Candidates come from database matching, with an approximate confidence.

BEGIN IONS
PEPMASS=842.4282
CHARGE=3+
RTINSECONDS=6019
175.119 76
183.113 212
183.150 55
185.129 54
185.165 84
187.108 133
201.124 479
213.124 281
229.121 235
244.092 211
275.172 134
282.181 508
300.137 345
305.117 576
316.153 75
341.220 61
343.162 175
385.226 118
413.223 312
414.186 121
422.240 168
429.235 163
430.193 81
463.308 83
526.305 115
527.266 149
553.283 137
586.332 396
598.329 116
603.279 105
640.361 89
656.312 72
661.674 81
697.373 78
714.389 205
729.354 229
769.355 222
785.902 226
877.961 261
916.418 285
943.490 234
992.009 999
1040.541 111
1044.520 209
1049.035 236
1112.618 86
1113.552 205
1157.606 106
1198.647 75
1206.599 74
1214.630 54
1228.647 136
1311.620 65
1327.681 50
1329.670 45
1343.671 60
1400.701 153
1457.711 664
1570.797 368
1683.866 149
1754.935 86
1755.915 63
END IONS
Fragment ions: 183.113 is b2-H2O+ | 185.129 is internal AL | 187.108 is internal SV | 201.124 is b2+ | 244.092 is internal EN | 275.172 is y2+ | 282.181 is b3-H2O+ | 300.137 is internal PMA | 316.153 is internal SVE | 341.220 is internal LLGG | 343.162 is internal VEN | 413.223 is internal PMAL | 422.240 is y3+ | 429.235 is b4+ | 430.193 is internal SVEN | 526.305 is internal PMALL | 553.283 is y4+ | 729.354 is y13++ | 769.355 is y6+ | 785.902 is y14++ | 877.961 is y16++ | 916.418 is y7+ | 943.490 is y17++ | 992.009 is y18++ | 1044.520 is y8+ | 1049.035 is y19++ | 1113.552 is y20++ | 1157.606 is y9+ | 1206.599 is y22++ | 1228.647 is y10+ | 1343.671 is y11+ | 1400.701 is y12+ | 1457.711 is y13+ | 1570.797 is y14+ | 1683.866 is y15+
Sequences that fit: {"LSVENPMALLGGDALKFSEMFQK": 0.99}
Explained intensity: 70% | Bonds covered: 20 of 22 | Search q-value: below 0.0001 | Protein: Sal-like protein 3 (Sall3, Q62255) | Position in protein: 1196-1218 | Measured neutral mass: 2524.263 Da | Stretches of unproven order: S18-E19, Q22-K23

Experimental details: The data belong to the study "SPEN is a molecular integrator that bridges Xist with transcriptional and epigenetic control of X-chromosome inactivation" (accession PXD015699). The analysed material came from Mus musculus. Protein cleavage by trypsin. Spectra from Q Exactive HF-X, fragmentation method HCD.